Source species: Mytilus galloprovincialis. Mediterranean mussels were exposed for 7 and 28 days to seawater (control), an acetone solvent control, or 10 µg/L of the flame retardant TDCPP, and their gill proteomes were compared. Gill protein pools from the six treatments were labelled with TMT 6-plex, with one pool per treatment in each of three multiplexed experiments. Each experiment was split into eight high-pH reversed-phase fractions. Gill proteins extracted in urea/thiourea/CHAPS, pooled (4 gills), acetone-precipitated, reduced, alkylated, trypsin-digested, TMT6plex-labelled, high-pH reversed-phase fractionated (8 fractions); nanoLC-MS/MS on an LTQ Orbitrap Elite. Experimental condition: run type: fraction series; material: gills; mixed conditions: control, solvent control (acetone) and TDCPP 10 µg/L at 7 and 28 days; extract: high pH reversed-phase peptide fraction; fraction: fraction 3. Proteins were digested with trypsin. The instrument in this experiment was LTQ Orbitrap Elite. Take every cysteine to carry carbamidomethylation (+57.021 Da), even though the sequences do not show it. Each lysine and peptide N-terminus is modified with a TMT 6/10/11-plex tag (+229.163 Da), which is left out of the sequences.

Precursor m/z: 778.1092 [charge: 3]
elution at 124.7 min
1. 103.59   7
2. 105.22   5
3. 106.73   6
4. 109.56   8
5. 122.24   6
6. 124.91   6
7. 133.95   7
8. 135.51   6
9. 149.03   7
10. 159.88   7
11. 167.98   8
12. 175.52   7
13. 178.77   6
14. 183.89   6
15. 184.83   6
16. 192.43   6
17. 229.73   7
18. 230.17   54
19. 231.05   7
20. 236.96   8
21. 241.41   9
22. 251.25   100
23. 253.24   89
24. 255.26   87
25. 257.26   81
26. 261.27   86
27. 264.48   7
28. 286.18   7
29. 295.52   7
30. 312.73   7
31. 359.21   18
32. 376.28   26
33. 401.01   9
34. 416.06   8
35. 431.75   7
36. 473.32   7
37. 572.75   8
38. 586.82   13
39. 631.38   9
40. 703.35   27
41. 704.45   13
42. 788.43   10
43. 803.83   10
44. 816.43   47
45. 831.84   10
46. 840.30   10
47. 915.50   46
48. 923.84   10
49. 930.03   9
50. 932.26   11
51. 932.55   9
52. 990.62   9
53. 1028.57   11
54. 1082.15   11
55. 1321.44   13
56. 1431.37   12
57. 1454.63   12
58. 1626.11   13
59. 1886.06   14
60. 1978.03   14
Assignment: ETENLVLTDRVETLNK
ID confidence: 99%
Modifications: only the fixed ones
Formula: C95[13C]8H176N24[15N]2O34
Error: +0.3 ppm
Cleavages seen: 7 of 15
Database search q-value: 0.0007
Protein: Rootletin (MGAL_10B000947, A0A8B6DRF6)
Protein's organism: Mytilus galloprovincialis
Observed mass: 2331.306 Da
Interpreted peaks: {"cleaved tag": 230.17, "b1+": 359.21, "y1+": 376.28, "b4+": 703.35, "y4+": 704.45, "a5+": 788.43, "b5+": 816.43, "b6+": 915.50, "b7+": 1028.57}